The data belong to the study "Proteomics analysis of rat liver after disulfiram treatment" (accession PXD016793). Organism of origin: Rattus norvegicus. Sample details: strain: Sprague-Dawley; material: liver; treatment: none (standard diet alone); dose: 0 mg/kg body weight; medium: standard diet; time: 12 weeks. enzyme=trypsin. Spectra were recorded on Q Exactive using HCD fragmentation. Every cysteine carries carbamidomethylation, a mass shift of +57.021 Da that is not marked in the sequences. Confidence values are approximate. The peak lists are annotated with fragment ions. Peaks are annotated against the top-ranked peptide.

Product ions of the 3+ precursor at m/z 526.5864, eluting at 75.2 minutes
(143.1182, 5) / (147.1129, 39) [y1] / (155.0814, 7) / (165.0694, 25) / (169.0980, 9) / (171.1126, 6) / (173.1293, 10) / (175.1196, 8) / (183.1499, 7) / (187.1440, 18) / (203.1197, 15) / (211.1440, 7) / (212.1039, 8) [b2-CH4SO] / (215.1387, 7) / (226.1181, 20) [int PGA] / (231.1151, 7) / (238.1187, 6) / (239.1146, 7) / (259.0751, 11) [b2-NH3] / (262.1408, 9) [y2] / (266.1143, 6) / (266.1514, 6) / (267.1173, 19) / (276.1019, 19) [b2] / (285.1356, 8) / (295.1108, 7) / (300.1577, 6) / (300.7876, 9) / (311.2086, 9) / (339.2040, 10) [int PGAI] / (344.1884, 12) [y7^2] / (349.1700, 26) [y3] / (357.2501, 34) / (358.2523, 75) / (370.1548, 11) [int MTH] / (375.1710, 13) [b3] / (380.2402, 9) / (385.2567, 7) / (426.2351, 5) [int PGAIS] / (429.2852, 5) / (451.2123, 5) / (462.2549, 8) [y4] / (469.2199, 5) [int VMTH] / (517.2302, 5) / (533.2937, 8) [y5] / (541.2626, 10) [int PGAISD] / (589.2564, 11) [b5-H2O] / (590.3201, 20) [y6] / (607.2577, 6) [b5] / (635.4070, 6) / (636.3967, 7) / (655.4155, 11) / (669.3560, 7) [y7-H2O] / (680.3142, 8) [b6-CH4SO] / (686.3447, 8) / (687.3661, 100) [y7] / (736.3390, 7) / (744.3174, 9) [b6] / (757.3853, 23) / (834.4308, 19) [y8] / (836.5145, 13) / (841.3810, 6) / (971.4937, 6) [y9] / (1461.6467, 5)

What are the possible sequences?
M[+15.9949]QVMTHFPGAISDK
Estimated probability: 99%